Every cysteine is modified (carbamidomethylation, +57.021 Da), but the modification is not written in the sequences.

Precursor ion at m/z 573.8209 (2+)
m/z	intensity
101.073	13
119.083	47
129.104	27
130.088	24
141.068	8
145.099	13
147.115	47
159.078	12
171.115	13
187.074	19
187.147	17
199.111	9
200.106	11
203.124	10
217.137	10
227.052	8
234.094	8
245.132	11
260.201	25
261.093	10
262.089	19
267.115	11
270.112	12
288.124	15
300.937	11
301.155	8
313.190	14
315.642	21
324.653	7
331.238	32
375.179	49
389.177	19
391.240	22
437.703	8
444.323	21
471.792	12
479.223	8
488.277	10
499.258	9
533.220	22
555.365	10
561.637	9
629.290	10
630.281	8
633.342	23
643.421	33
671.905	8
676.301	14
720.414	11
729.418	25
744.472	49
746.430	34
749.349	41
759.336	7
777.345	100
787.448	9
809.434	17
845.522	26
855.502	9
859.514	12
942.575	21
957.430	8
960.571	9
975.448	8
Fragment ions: y1 = 147.115, y3 = 391.240, y5 = 633.342, y6 = 746.430, y7 = 859.514, y8 = 960.571, b2 = 187.074, b3 = 288.124, y1-18 = 129.104, y1-17 = 130.088, b3-18 = 270.112, a2 = 159.078, immonium Q = 101.073
Proposed peptide: GETLINQPFK, probability 0.99
Modified residues: none; Precursor mass error: +16.7 ppm; Intensity explained: 23%; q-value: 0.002; Source protein: Diaminopimelate epimerase (dapF, A0A2R8A198); Precursor neutral mass: 1145.627 Da; Residues whose order the peaks leave open: G1-E2, N6-Q7, P8-F9

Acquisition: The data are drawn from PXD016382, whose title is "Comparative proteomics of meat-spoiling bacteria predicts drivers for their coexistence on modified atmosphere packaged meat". Sample conditions: material: bacterial cells; medium: meat simulation medium; time: exponential growth phase. Enzyme: trypsin. The measurements used Q Exactive HF-X as the mass spectrometer and HCD for fragmentation.